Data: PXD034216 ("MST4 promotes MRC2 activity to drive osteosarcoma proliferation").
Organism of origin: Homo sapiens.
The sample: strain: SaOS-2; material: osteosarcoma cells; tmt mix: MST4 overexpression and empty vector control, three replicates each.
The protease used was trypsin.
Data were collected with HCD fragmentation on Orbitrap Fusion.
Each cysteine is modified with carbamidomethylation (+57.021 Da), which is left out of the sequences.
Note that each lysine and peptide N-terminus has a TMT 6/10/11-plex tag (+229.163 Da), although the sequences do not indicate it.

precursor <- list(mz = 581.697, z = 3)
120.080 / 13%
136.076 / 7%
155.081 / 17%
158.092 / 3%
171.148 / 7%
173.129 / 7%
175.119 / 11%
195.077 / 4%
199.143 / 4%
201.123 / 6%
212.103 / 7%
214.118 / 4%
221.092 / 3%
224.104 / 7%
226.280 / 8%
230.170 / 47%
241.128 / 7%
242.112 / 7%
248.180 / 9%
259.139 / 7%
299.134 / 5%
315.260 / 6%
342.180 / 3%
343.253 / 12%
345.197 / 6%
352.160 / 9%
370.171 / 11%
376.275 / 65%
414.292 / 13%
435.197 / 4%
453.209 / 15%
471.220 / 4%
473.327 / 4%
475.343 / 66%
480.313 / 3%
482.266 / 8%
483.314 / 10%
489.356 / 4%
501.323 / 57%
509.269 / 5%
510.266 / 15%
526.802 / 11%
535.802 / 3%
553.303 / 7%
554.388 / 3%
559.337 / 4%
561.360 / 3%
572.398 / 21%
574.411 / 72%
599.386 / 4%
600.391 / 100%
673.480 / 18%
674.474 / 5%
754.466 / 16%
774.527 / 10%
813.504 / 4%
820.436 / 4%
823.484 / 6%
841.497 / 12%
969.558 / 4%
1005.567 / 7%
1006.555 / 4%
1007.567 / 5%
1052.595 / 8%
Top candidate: LASVPGSQTVVVK
Match confidence: 0.99
Next best: nothing close
Calculated mass: 1742.0708 Da
Explained intensity: 74%
Backbone bonds with an ion: 11 of 12
Organism: Homo sapiens
Residues the ladder does not order: P5-G6
Ions assigned:
155.081 internal PG
171.148 internal VV-28
173.129 internal TV-28
199.143 internal VV
201.123 internal TV
224.104 internal PGS-18
230.170 whole tag
242.112 internal PGS
315.260 a1
343.253 b1
370.171 internal PGSQ
376.275 y1
414.292 b2
471.220 internal PGSQT
473.327 a3
475.343 y2
483.314 b3-18
501.323 b3
572.398 a4
574.411 y3
600.391 b4
673.480 y4
754.466 b6
774.527 y5
813.504 a7
823.484 b7-18
841.497 b7
969.558 b8
1052.595 b9-18